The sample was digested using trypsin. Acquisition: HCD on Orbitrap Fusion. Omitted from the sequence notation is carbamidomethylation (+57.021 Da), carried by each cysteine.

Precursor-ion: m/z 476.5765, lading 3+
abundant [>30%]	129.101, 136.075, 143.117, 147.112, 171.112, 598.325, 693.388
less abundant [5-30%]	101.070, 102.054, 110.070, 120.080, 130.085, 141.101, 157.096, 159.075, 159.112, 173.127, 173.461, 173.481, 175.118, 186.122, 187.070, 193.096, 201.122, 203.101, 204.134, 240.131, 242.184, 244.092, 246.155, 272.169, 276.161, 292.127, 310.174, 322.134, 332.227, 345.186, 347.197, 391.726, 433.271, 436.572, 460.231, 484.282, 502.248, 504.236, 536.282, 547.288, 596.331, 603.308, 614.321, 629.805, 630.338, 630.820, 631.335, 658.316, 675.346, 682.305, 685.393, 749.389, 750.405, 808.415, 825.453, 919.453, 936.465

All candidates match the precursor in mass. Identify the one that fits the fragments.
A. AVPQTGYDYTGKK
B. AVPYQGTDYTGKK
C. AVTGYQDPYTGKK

C. Match counts for b and y ions: 5 for A, 5 for B and 9 for C.

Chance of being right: 0.99
Peak labels: 136.075 -> imm. Y | 143.117 -> a2 | 129.101 -> y1-H2O | 693.388 -> y6 | 147.112 -> y1 | 171.112 -> b2 | 808.415 -> y7 | 130.085 -> y1-NH3 | 433.271 -> y4 | 936.465 -> y8 | 919.453 -> y8-NH3 | 596.331 -> y5 | 332.227 -> y3 | 101.070 -> imm. Q | 460.231 -> y8-NH3++ | 347.197 -> y6++